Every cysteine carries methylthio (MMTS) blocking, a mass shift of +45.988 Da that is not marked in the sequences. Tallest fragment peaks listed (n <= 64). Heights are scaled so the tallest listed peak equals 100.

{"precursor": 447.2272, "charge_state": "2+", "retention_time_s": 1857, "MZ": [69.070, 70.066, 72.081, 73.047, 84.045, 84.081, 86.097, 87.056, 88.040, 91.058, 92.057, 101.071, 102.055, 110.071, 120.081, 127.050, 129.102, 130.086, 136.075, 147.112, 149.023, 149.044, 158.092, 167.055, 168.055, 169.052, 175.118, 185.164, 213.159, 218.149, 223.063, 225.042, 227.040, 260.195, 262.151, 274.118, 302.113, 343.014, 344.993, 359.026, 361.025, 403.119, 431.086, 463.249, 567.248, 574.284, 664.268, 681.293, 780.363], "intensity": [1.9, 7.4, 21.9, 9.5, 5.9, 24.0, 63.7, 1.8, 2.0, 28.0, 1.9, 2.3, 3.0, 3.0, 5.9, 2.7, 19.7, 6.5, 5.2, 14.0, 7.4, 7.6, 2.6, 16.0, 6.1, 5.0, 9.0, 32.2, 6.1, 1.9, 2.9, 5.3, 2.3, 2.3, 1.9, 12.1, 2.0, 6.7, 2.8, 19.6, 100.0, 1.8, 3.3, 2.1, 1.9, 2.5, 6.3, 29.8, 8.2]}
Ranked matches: {"IVNNYDR": 0.95}
Bonds covered: 4 of 6
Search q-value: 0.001
Source protein: AP-3 complex subunit mu (APM3, P38153)
Observed mass: 892.440 Da
Order not fixed by the main ion series: N4-D6
Assigned peaks:
72.08 Imm-V
86.10 Imm-L/I
87.06 Imm-N
88.04 Imm-D
136.08 Imm-Y
158.09 y1-NH3+
175.12 y1+
185.16 a2+
213.16 b2+
567.25 y4+
664.27 y5-NH3+
681.29 y5+
780.36 y6+

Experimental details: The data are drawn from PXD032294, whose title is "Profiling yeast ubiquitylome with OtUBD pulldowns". The sample was obtained from Saccharomyces cerevisiae. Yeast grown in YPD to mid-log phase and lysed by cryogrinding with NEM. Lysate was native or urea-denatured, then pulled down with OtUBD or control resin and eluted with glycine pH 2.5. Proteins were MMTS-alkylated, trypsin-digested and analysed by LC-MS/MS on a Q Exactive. The sample: material: whole cell lysate, affinity pulldown eluate; medium: YPD; time: mid-exponential phase. For digestion, trypsin was used. The peptides were measured on Q Exactive.